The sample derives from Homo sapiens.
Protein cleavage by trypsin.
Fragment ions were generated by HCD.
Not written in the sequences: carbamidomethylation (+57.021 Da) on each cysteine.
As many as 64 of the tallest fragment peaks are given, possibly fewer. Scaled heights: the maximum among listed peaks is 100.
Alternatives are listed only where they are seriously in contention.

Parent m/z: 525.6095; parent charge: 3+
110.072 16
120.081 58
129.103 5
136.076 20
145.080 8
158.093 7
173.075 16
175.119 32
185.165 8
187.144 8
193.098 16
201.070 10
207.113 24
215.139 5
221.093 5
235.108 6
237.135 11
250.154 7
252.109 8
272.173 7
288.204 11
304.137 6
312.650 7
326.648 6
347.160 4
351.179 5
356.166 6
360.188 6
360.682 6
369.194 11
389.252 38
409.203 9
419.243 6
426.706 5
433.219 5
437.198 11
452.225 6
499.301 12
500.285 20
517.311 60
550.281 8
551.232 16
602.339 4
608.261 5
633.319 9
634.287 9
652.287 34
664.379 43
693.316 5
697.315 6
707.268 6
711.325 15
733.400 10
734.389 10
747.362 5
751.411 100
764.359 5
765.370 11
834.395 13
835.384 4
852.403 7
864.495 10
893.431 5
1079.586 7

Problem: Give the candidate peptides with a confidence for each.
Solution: CVVHNTLSFQTLR, probability 99%

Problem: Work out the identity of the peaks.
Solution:
175.119 → y1
288.204 → y2
389.252 → y3
517.311 → y4
664.379 → y5
751.411 → y6
864.495 → y7
1079.586 → y9
711.325 → b6
356.166 → b6(2+)
158.093 → y1-NH3
499.301 → y4-H2O
500.285 → y4-NH3
250.154 → y4-H2O(2+)
733.400 → y6-H2O
734.389 → y6-NH3
693.316 → b6-H2O
347.160 → b6-H2O(2+)
893.431 → b8-H2O
187.144 → internal TL-CO
207.113 → internal SF-CO
215.139 → internal TL
235.108 → internal SF
237.135 → internal VH
252.109 → internal HN
351.179 → internal VHN
452.225 → internal VHNT
110.072 → imm H
120.081 → imm F

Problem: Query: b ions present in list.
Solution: b6.